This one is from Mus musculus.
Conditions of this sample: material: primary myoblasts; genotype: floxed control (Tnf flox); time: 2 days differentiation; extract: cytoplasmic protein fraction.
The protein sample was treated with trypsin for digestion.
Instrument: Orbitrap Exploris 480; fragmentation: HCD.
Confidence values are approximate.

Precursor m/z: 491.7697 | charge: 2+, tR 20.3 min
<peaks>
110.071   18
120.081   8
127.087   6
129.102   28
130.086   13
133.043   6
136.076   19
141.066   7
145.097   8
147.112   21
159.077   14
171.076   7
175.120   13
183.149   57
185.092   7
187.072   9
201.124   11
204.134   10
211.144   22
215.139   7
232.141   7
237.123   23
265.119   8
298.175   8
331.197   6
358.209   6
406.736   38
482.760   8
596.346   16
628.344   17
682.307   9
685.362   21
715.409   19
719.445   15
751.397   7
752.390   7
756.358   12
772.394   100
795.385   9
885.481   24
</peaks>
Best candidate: PLSGPGIEGR
Confidence: 0.99
Modifications: none; Molecular formula: C42H71N13O14; Calculated monoisotopic mass: 981.5243 Da; Intensity explained: 49%; Backbone bonds with an ion: 6 of 9; Taxon: Mus musculus; Observed mass: 981.525 Da; Stretches of unproven order: P5-E8
Fragment ions: [(175.120, "y1"), (232.141, "y2"), (628.344, "y6"), (685.362, "y7"), (772.394, "y8"), (885.481, "y9"), (211.144, "b2"), (298.175, "b3"), (751.397, "b8"), (183.149, "a2"), (482.760, "prec-H2O(2+)"), (159.077, "int. EG-CO"), (187.072, "int. EG"), (201.124, "int. LS")]